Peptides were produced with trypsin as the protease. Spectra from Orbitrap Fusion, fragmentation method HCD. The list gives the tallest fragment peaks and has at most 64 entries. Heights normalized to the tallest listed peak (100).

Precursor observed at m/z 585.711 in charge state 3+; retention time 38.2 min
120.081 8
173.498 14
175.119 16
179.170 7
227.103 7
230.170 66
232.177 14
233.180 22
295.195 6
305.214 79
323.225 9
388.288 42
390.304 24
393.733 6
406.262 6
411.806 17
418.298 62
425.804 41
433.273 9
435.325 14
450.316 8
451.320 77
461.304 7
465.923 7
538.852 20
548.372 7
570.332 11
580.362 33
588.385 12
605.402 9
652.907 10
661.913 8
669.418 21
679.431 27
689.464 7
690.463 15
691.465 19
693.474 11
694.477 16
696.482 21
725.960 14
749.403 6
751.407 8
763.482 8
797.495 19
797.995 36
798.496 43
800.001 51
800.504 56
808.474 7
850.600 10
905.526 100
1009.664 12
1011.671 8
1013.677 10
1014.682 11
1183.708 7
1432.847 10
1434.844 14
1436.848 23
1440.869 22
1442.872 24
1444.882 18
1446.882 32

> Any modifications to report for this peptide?
Yes. The peptide carries the following: a TMTpro tag on the N-terminus, a TMTpro tag on K2 and a TMTpro tag on K7.

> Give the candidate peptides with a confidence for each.
(tmtpro)-LK(tmtpro)PEVEK(tmtpro), 99%

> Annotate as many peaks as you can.
y1 at 451.320, y2 at 580.362, y3 at 679.431, y4 at 808.474, y5 at 905.526, y6^2 at 669.418, b1 at 418.298, b2 at 850.600, b2^2 at 425.804, b4^2 at 538.852, b5^2 at 588.385, b6^2 at 652.907, a1 at 390.304, intact tag at 305.214

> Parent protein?
1-phosphatidylinositol 4,5-bisphosphate phosphodiesterase beta-4 (Plcb4, Q9QW07), residues 465 to 471 (not unique: other genes encoding it, 1).

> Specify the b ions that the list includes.
b1, b2, b4, b5 and b6.

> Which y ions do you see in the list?
y1, y2, y3, y4, y5 and y6.

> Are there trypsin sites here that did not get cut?
Zero missed sites.